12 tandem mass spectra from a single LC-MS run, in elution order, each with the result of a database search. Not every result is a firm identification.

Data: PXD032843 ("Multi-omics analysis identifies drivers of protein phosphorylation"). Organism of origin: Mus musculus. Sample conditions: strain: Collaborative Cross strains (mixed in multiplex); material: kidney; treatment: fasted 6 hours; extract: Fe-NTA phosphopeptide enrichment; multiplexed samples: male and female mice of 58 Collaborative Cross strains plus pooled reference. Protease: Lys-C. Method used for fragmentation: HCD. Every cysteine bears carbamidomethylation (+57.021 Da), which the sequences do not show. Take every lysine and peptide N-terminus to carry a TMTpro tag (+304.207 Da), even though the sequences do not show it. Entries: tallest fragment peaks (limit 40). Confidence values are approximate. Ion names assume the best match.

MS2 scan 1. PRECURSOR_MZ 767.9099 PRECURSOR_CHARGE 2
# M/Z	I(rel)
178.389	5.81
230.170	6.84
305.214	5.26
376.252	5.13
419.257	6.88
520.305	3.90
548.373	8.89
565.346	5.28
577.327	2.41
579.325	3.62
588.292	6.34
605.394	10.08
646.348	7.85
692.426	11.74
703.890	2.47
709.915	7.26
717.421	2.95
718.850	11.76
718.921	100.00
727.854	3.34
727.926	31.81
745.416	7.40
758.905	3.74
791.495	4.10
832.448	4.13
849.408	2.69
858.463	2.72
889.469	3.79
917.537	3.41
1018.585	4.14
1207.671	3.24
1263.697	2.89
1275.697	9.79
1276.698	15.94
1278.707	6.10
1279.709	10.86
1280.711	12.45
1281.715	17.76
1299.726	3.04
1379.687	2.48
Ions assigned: tag ion (305.214), b1 (419.257), b2 (520.305), y2 (548.373), b3 (577.327), y3 (605.394), b4-H3PO4 (646.348), y4 (692.426), parent-H3PO4++ (718.921), b5-H3PO4 (745.416), parent-H2O++ (758.905), y5 (791.495), b6-H3PO4 (832.448), b7-H3PO4 (889.469), y7-H3PO4 (917.537), y8-H3PO4 (1018.585)
Shortlist:
#1 NTGS(ph)VSGPK (prob. 99%)
Calculated mass: 1533.8049 Da | Share of listed intensity explained: 51% | Bond coverage: 7 of 8 | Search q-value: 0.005 | Neutral mass: 1533.805 Da

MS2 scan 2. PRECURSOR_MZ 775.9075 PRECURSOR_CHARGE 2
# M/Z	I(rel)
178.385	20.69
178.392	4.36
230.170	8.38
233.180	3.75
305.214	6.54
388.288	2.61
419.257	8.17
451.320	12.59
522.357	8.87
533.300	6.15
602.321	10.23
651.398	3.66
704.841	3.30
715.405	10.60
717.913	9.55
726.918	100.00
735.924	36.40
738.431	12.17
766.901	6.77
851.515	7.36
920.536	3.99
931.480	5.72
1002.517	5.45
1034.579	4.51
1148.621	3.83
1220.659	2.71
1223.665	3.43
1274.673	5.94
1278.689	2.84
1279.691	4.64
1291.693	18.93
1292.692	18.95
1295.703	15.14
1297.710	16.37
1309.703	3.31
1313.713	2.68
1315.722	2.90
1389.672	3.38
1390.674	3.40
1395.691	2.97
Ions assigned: tag ion (305.214), b1 (419.257), y1 (451.320), y2 (522.357), b2 (533.300), b3-H3PO4 (602.321), y3 (651.398), b4-H3PO4 (715.405), parent-H3PO4++ (726.918), y4 (738.431), parent-H2O++ (766.901), y5 (851.515), y6-H3PO4 (920.536), b6-H3PO4 (931.480), b7-H3PO4 (1002.517), y7-H3PO4 (1034.579)
Shortlist:
#1 NNS(ph)ISEAK (prob. 99%)
Calculated mass: 1549.7998 Da | Share of listed intensity explained: 51% | Bond coverage: 7 of 7 | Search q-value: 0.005 | Neutral mass: 1549.800 Da

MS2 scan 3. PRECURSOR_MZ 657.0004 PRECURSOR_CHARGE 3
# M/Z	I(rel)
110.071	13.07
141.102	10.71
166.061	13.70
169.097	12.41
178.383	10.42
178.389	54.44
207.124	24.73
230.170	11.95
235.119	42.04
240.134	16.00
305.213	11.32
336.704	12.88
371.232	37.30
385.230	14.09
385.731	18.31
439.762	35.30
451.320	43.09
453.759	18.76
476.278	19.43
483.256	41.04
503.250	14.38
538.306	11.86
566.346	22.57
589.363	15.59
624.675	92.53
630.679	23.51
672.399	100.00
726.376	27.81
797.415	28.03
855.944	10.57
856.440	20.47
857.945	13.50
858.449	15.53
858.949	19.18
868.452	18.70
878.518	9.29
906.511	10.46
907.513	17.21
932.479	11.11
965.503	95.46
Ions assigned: immonium H (110.071), internal PA-CO (141.102), internal PA (169.097), internal PH-CO (207.124), internal PH (235.119), internal PAA (240.134), tag ion (305.213), y1 (451.320), b6-H3PO4++ (453.759), b2 (476.278), y6++ (483.256), y2 (566.346), b3 (589.363), b4-H3PO4 (672.399), y3 (726.376), y4 (797.415), y5 (868.452), b6-H3PO4 (906.511), y6 (965.503)
Shortlist:
#1 GNLT(ph)PHPAACDK (prob. 99%)
Calculated mass: 1967.9785 Da | Share of listed intensity explained: 55% | Bond coverage: 8 of 11 | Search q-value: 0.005 | Neutral mass: 1967.979 Da

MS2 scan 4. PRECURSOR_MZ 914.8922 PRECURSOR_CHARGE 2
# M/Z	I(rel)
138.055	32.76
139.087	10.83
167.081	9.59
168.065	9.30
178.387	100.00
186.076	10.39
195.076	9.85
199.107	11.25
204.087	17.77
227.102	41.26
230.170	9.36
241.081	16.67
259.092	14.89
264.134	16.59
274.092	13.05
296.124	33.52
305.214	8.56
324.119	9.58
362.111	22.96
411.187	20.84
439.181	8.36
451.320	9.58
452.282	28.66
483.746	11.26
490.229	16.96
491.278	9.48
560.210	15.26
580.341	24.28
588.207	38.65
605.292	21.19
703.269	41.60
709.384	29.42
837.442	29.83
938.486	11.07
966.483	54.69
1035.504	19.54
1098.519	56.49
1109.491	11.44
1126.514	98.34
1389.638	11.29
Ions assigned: y2-H2O (227.102), tag ion (305.214), internal PPS(ph) (362.111), y4-H3PO4 (411.187), b1 (452.282), b2 (580.341), y5-H2O (588.207), y6-H3PO4 (605.292), y6 (703.269), b3 (709.384), b4 (837.442), a5 (938.486), b5 (966.483), a6 (1098.519), b6-NH3 (1109.491), b6 (1126.514), b9-H3PO4 (1389.638)
Shortlist:
#1 FQEQECPPS(ph)PEP (prob. 99%)
Calculated mass: 1827.7711 Da | Share of listed intensity explained: 57% | Bond coverage: 6 of 11 | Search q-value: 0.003 | Neutral mass: 1827.770 Da

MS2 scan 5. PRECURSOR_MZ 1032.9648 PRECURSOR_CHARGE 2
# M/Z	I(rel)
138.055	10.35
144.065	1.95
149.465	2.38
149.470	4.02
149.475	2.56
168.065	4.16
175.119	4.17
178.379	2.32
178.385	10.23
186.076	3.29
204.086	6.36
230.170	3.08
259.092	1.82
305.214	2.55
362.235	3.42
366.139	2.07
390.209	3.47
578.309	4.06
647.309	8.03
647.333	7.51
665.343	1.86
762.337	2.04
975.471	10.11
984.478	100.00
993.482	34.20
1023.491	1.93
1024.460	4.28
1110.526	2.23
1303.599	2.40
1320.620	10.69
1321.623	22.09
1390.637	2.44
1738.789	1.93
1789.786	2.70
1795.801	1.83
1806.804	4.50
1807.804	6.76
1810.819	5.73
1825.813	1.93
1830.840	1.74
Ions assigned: y1 (175.119), tag ion (305.214), b1 (362.235), y3 (390.209), b3 (578.309), y5 (647.309), b4-H2O (647.333), b4 (665.343), y6 (762.337), b9 (1303.599)
Shortlist:
#1 GSESPNS(ph)FLDQESQR (prob. 55%)
#2 GSES(ph)PNSFLDQESQR (prob. 40%)
These differ only in where the modification sits.
Neutral mass: 2063.915 Da

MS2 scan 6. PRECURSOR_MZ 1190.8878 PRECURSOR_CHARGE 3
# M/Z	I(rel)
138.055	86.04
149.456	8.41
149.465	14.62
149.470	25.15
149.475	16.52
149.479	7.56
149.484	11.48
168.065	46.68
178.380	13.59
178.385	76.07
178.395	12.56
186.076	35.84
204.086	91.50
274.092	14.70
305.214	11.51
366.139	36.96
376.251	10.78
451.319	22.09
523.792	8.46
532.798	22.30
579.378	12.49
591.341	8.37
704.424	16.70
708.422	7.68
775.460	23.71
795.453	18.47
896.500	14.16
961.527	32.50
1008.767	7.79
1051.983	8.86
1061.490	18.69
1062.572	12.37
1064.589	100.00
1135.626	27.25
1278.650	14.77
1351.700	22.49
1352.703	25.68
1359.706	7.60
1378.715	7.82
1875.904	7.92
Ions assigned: tag ion (305.214), b1 (376.251), y1 (451.319), y7-H2O++ (523.792), y7++ (532.798), y2 (579.378), b3 (591.341), b4 (704.424), y3 (708.422), b5 (775.460), y4 (795.453), y5 (896.500), b7 (961.527), b8 (1062.572), y7 (1064.589), y8 (1135.626), b10 (1278.650), y10 (1351.700), y10 M+1 (1352.703), b11-H2O (1359.706)
Shortlist:
#1 ATNLAGETESVS(ph)DCADNVSEAPATSEQK as its M+1 isotope (prob. 75%)
#2 ATNLAGETES(ph)VSDCADNVSEAPATSEQK as its M+1 isotope (prob. 15%)
These differ only in where the modification sits.
Neutral mass: 3569.642 Da (M+1 peak)

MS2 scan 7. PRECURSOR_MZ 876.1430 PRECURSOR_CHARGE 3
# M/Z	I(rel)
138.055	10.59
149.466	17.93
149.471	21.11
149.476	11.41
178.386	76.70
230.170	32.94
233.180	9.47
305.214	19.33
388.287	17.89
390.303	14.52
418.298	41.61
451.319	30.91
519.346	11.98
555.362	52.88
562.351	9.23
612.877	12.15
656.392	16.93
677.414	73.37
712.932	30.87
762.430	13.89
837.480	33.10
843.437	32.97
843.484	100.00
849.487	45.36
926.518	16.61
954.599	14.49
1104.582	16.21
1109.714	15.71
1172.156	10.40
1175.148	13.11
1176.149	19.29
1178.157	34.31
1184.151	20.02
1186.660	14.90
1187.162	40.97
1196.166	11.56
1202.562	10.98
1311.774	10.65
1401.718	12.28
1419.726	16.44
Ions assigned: tag ion (305.214), a1 (390.303), b1 (418.298), y1 (451.319), b2 (519.346), y4++ (555.362), y2-H2O (562.351), y5++ (612.877), y6++ (656.392), y3 (677.414), y7++ (712.932), b5-H3PO4 (762.430), parent-H3PO4+++ (843.484), b12-H3PO4++ (926.518), b8-H3PO4 (1104.582), y4 (1109.714), b8 (1202.562), y6 (1311.774), b11-H3PO4 (1419.726)
Shortlist:
#1 LTS(ph)SSLNDISDKPEK (prob. 40%)
#2 LTSS(ph)SLNDISDKPEK (prob. 35%)
#3 LTSSS(ph)LNDISDKPEK (prob. 20%)
These differ only in where the modification sits.
Neutral mass: 2625.407 Da

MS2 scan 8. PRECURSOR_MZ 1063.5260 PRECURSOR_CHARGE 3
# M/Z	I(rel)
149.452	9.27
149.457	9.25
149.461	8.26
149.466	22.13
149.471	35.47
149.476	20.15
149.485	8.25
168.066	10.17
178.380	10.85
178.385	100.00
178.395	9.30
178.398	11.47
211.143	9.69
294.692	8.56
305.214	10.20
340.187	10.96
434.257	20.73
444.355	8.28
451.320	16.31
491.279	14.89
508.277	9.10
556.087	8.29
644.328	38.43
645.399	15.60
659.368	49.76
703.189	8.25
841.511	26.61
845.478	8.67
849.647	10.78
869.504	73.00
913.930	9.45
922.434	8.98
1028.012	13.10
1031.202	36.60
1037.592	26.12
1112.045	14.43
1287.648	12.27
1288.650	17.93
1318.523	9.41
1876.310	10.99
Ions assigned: internal PI (211.143), y2++ (294.692), tag ion (305.214), internal PLE (340.187), b1 (434.257), y1 (451.320), b2 (491.279), internal PAPLE (508.277), y9++ (644.328), y3 (645.399), b4 (659.368), a6 (841.511), y5 (845.478), b6 (869.504), y15-H3PO4++ (922.434), b8 (1037.592), y9 (1287.648), y9 M+1 (1288.650)
Shortlist:
#1 EGPAPIPAPLEATGS(ph)EPTEDAEGHK (prob. 60%)
#2 EGPAPIPAPLEAT(ph)GSEPTEDAEGHK (prob. 40%)
These differ only in where the modification sits.
Neutral mass: 3187.556 Da

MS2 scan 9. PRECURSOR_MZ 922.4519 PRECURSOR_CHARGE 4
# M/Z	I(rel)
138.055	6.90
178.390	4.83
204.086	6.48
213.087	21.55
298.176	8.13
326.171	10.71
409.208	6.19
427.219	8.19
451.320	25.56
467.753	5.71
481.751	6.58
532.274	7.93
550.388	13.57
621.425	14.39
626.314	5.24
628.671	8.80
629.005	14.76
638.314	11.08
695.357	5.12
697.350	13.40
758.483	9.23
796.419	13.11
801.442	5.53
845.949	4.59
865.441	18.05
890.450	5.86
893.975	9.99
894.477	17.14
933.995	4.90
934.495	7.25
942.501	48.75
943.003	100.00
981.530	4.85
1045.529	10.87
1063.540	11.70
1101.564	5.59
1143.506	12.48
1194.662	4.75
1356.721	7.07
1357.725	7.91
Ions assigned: internal PD (213.087), internal PDI (326.171), internal TPDI (427.219), y1 (451.320), y2 (550.388), y3 (621.425), b3 (626.314), y14+++ (628.671), y14+++ M+1 (629.005), b4 (697.350), y4 (758.483), b5 (796.419), b6-H3PO4 (865.441), y13++ (893.975), y13++ M+1 (894.477), y14-NH3++ (933.995), y14-NH3++ M+1 (934.495), y14++ (942.501), y14++ M+1 (943.003), b8-H3PO4 (1063.540), b8-H2O (1143.506), y9 (1356.721), y9 M+1 (1357.725)
Shortlist:
#1 M(ox)SSAVS(ph)PTPDITSEPPGYIYSSNFHAVK (prob. 85%)
Calculated mass: 3685.7872 Da | Share of listed intensity explained: 78% | Bond coverage: 10 of 27 | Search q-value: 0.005 | Neutral mass: 3685.778 Da

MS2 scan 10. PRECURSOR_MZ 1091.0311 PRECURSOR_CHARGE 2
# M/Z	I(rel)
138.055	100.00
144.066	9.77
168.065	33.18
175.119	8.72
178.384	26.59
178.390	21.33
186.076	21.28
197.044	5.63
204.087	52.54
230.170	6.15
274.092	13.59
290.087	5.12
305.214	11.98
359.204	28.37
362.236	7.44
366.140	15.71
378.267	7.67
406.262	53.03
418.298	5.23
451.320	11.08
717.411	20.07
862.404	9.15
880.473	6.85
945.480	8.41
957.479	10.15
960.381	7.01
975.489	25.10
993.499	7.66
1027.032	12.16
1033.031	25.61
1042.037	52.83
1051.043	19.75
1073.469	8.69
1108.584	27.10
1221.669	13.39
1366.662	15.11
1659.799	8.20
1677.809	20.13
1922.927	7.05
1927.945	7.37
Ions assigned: y1 (175.119), tag ion (305.214), y3 (359.204), a1 (378.267), b1 (406.262), b4 (717.411), y8-H3PO4 (862.404), b5 (880.473), y8 (960.381), y9-H3PO4 (975.489), parent-H3PO4++ (1042.037), y9 (1073.469), b7 (1108.584), b8 (1221.669), y12-H3PO4 (1366.662), y15-H3PO4 (1677.809)
Shortlist:
#1 TPVDYIDLPYSSS(ph)PSR (prob. 60%)
#2 TPVDYIDLPYS(ph)SSPSR (prob. 15%)
#3 TPVDYIDLPYSS(ph)SPSR (prob. 10%)
These differ only in where the modification sits.
Neutral mass: 2180.048 Da

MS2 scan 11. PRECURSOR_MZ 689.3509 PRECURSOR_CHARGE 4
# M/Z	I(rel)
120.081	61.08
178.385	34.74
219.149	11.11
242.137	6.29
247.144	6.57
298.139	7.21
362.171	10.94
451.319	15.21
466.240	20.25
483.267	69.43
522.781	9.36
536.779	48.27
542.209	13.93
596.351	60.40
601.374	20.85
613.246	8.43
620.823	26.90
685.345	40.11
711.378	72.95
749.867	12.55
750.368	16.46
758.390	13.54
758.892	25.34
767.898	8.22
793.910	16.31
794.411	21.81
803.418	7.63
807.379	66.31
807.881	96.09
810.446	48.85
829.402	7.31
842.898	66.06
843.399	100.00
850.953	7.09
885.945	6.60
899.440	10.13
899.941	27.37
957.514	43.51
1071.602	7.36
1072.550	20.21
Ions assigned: immonium F (120.081), internal FV-CO (219.149), y5++ (242.137), internal FV (247.144), internal PAE (298.139), internal FVD (362.171), y5-NH3 (466.240), y5 (483.267), b6++ (536.779), internal PAEED (542.209), y6 (596.351), b3-H3PO4 (601.374), internal PAEEDA (613.246), b8++ (620.823), b9++ (685.345), y7 (711.378), b10++ (749.867), b10++ M+1 (750.368), b11-H3PO4++ (758.390), b12-H3PO4++ (793.910), b12-H3PO4++ M+1 (794.411), b11++ (807.379), b11++ M+1 (807.881), y8 (810.446), b12++ (842.898), b12++ M+1 (843.399), b13++ (899.440), y9 (957.514), b6 (1072.550)
Shortlist:
#1 ARS(ph)PYLPAEEDALFVDLPGGPR (prob. 85%)
#2 ARSPY(ph)LPAEEDALFVDLPGGPR (prob. 10%)
These differ only in where the modification sits.
Calculated mass: 2753.3750 Da | Share of listed intensity explained: 87% | Bond coverage: 11 of 21 | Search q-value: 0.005 | Neutral mass: 2753.374 Da

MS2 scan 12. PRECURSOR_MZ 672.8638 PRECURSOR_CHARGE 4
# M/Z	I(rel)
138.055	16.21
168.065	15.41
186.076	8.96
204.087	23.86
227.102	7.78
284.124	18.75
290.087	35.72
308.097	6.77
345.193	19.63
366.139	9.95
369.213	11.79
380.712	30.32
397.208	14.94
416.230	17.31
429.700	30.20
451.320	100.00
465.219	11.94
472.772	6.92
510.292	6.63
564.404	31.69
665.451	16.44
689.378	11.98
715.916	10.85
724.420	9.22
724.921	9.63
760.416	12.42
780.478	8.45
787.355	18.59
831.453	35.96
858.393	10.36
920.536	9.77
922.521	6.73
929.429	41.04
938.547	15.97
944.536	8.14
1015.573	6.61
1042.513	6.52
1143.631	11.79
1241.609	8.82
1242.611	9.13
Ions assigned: internal PE (227.102), internal PEG (284.124), internal PEGL (397.208), y1 (451.320), internal PEGLL (510.292), y2 (564.404), y3 (665.451), b4-H3PO4 (689.378), y11++ (724.420), y11++ M+1 (724.921), b5-H3PO4 (760.416), y4 (780.478), b4 (787.355), b6-H3PO4 (831.453), b5 (858.393), y6-H2O (920.536), b6 (929.429), y6 (938.547), b7-H3PO4 (944.536), b8-H3PO4 (1015.573), b7 (1042.513), b9-H3PO4 (1143.631), b9 (1241.609), b9 M+1 (1242.611)
Shortlist:
#1 SVS(ph)EAALAQPEGLLGTDTLK (prob. 60%)
#2 S(ph)VSEAALAQPEGLLGTDTLK (prob. 40%)
These differ only in where the modification sits.
Neutral mass: 2687.426 Da